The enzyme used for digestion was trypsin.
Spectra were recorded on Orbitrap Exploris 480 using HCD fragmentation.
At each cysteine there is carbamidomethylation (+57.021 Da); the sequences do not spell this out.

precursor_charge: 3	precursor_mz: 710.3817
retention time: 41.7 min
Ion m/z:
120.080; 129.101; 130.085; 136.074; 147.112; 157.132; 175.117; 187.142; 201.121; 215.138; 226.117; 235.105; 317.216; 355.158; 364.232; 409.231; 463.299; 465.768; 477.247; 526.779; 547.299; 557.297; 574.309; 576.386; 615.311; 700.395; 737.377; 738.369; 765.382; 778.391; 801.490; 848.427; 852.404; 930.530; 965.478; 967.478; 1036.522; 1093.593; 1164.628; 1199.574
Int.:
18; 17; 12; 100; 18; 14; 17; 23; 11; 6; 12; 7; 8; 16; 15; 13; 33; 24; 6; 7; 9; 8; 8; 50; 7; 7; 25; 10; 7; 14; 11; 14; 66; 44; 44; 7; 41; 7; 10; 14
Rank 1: ILHVIPQEYAIDYQEGIK - confident
Chemical formula: C99H153N23O29
Theoretical neutral mass: 2128.1205 Da
Precursor error: +1.3 ppm
Bonds covered: 12 of 17
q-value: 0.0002
Order not shown by the fragments: I1-H3, P6-Q7, Q14-E15, G16-I17
Peaks accounted for:
147.11 → y1 +K
317.22 → y3 +GI
574.31 → y5 +QE
737.38 → y6 +Y
852.40 → y7 +D
965.48 → y8 +I
1036.52 → y9 +A
1199.57 → y10 +Y
364.23 → b3 +ILH
463.30 → b4 +V
576.39 → b5 +I
801.49 → b7 +PQ
930.53 → b8 +E
465.77 → b8 2+
1093.59 → b9 +Y
547.30 → b9 2+
1164.63 → b10 +A
129.10 → y1-H2O
130.09 → y1-NH3
226.12 → internal PQ
235.11 → internal YA
355.16 → internal PQE
136.07 → immonium Y